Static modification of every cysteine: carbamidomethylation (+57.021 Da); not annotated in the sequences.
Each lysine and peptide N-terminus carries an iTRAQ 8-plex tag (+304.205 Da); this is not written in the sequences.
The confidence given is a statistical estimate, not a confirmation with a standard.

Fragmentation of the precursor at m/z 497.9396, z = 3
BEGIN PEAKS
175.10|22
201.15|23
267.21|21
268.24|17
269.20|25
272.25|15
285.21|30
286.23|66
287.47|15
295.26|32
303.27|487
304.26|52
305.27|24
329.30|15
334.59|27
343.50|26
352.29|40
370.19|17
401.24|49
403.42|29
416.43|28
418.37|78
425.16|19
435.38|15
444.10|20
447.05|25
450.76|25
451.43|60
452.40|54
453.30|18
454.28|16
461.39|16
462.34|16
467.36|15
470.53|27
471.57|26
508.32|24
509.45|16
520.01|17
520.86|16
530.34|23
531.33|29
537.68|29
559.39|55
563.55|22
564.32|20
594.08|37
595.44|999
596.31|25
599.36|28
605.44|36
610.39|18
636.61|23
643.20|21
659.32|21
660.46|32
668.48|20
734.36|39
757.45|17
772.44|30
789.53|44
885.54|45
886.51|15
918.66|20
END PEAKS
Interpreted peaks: 175.10 is y1; 303.27 is y2; 352.29 is y5^2+; 418.37 is b1; 660.46 is b3; 789.53 is b4; 918.66 is b5; 595.44 is b7^2+; 285.21 is y2-18; 286.23 is y2-17; 401.24 is y3-17
Rank 1: LLEEERDQR
Certainty: very strong
Mods: only the fixed ones
Explained intensity: 58%
Bonds covered: 6 of 8
Measured neutral mass: 1490.797 Da

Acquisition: The analysed material came from Rattus rattus. Conditions of this sample: material: INS-1E insulinoma cells; strain: INS-1E. The peptides result from digestion with trypsin. Mass spectrometer LTQ Orbitrap Velos, fragmentation CID. MS2 resolution: low (0.5 m/z tolerance).